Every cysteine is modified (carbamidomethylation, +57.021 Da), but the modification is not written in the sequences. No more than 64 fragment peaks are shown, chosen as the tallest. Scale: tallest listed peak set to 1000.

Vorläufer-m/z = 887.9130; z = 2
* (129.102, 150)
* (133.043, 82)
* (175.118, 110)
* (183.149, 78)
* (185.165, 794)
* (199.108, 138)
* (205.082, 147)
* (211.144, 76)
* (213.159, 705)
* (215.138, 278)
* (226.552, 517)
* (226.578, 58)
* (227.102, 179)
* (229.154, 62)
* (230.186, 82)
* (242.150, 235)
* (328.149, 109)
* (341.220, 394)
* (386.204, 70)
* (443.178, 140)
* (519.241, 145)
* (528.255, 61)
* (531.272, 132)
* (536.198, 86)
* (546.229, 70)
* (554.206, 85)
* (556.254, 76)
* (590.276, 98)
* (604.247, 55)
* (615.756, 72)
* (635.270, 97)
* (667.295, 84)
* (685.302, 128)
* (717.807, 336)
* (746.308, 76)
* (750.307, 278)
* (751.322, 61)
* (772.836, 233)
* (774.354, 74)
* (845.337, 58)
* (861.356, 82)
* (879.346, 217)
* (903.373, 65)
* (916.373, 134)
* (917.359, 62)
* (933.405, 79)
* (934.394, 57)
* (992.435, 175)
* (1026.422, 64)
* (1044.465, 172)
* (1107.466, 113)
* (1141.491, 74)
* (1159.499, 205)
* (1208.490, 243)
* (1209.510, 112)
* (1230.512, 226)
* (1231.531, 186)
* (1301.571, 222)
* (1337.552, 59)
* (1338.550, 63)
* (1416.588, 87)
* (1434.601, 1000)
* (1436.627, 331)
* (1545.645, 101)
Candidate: VLQPETDLECAKDAAD
Confidence: firm
Alternative assignments: none in contention
Modifications: only the fixed ones; Monoisotopic mass: 1773.8091 Da; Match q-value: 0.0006; Protein: Ferredoxin (CBS1_07995, A0ABX5QT23); Protein positions: 34-49; Organism: Fervidobacterium changbaicum; Termini: one end was not made by the enzyme; Residues whose order the peaks leave open: V1-L2, E5-T6, K12-A14, A15-D16
Annotated peaks: 205.082 -> y2 | 519.241 -> y5 | 590.276 -> y6 | 750.307 -> y7 | 879.346 -> y8 | 992.435 -> y9 | 1107.466 -> y10 | 1337.552 -> y12 | 1434.601 -> y13 | 717.807 -> y13++ | 213.159 -> b2 | 341.220 -> b3 | 1416.588 -> y13-H2O | 1545.645 -> y14-NH3 | 772.836 -> y14-H2O++ | 185.165 -> a2 | 199.108 -> int(PE-CO) | 227.102 -> int(PE) | 242.150 -> int(LQ) | 328.149 -> int(PET) | 386.204 -> int(AKDA) | 443.178 -> int(PETD) | 685.302 -> int(PETDLE) | 133.043 -> imm. C(cam) | 1338.550 -> y12 isotope

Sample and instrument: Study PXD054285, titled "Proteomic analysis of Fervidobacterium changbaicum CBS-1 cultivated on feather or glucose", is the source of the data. Taxonomy: Fervidobacterium changbaicum. Recorded for this sample: strain: CBS-1; genome: CP026721. For digestion, trypsin was used. Instrument of acquisition: Orbitrap Exploris 480.